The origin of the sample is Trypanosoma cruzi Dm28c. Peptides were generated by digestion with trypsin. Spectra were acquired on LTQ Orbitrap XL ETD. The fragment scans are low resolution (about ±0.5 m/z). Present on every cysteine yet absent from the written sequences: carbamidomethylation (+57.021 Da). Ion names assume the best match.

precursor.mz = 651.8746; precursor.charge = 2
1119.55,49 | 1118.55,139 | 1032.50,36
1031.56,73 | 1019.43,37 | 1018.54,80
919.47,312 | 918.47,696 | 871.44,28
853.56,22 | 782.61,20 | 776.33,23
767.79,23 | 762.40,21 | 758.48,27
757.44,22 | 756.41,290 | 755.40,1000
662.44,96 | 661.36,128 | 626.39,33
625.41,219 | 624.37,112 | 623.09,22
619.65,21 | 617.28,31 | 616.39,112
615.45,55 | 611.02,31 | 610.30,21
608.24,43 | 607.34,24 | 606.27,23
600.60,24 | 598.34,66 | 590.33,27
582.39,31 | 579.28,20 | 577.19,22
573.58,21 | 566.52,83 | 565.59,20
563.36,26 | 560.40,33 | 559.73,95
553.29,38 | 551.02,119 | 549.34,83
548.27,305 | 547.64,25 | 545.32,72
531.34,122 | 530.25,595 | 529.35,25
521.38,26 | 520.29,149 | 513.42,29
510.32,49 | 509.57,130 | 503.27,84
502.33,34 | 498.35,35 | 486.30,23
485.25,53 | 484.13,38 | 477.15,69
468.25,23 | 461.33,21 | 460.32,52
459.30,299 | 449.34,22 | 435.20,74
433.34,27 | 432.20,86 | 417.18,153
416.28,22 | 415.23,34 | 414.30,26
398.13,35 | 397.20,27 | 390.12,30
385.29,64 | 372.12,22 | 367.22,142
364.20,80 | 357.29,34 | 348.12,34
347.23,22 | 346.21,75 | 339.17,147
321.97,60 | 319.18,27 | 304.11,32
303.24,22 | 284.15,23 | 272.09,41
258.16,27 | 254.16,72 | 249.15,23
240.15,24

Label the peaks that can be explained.
y6 755.40; y7 918.47; b5-18 530.25; y7 isotope 919.47; b5 548.27; y6 isotope 756.41; a5 520.29; b4-18 367.22; y9 1118.55; b6 661.36; b5-18 isotope 531.34; y9-18^2+ 551.02; y5-18 624.37; y10^2+ 616.39; y9^2+ 559.73; y3 432.20; b5 isotope 549.34; y8 1031.56; b3-18 254.16; y4 545.32; b4 385.29; y9 isotope 1119.55; b3 272.09; y8 isotope 1032.50; a4 357.29; y2 304.11; b8 871.44; b7 758.48; y3 isotope 433.34; b8-18 853.56

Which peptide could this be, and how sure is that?
  ALSLYLPIQER (0.99)

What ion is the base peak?
The ion y6 gives the peak at m/z 755.40; it corresponds to the last 6 residues (LPIQER), charge 1+.

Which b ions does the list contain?
b3, b4, b5, b6, b7 and b8.

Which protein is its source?
sterol 22-desaturase (TCDM_02065, V5BSB7), residues 151 to 161.